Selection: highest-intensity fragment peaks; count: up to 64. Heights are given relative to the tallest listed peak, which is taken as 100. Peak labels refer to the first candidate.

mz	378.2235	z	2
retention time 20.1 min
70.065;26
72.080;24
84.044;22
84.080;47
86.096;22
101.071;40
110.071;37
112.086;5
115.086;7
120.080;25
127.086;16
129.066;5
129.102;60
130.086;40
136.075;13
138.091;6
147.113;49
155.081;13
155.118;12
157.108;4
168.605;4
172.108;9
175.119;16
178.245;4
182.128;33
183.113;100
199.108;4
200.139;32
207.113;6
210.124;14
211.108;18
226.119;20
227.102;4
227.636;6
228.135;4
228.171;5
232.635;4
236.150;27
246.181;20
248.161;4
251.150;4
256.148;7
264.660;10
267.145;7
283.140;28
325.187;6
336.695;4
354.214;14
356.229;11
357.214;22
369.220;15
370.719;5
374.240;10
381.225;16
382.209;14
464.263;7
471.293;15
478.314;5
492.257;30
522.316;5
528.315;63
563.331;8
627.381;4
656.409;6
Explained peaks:
147.113 y(1)
246.181 y(2)
374.240 y(3)
471.293 y(4)
236.150 y(4)²⁺
528.315 y(5)
264.660 y(5)²⁺
627.381 y(6)
228.135 b(2)
382.209 b(4)
129.102 y(1)-H2O
130.086 y(1)-NH3
228.171 y(2)-H2O
356.229 y(3)-H2O
357.214 y(3)-NH3
227.636 y(4)-NH3²⁺
256.148 y(5)-NH3²⁺
210.124 b(2)-H2O
211.108 b(2)-NH3
267.145 b(3)-H2O
492.257 b(5)-H2O
101.071 a(1)
200.139 a(2)
354.214 a(4)
369.220 p-H2O²⁺
127.086 int(GP-CO)
155.081 int(GP)
226.119 int(PQ)
283.140 int(GPQ)
325.187 int(PQV)
70.065 imm. P
72.080 imm. V
84.044 imm. Q-NH3
84.080 imm. K-NH3
Leading candidate: QVGPQVK
Match probability: 99%
PTMs: none
Calculated mass: 754.4337 Da
Mass error: -1.7 ppm
Bond coverage: 6 of 6
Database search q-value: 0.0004
Neutral mass: 754.432 Da
Residues the ladder does not order: none

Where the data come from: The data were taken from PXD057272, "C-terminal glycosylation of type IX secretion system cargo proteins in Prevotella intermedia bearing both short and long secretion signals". Sample species: Prevotella intermedia ATCC 25611 = DSM 20706. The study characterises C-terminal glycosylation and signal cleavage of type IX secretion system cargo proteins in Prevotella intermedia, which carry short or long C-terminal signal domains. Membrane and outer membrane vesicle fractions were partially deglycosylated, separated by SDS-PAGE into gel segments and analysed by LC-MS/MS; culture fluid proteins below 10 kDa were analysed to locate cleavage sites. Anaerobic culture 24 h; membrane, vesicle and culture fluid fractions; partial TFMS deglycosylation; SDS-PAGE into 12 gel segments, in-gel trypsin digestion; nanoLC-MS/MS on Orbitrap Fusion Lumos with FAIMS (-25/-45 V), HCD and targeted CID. Recorded for this sample: strain: ATCC 25611; medium: brain-heart infusion and tryptic soy broth with hemin, vitamin K and cysteine; time: 24 h growth. Peptides were generated by digestion with trypsin. What were the spectra measured on? Orbitrap Fusion Lumos.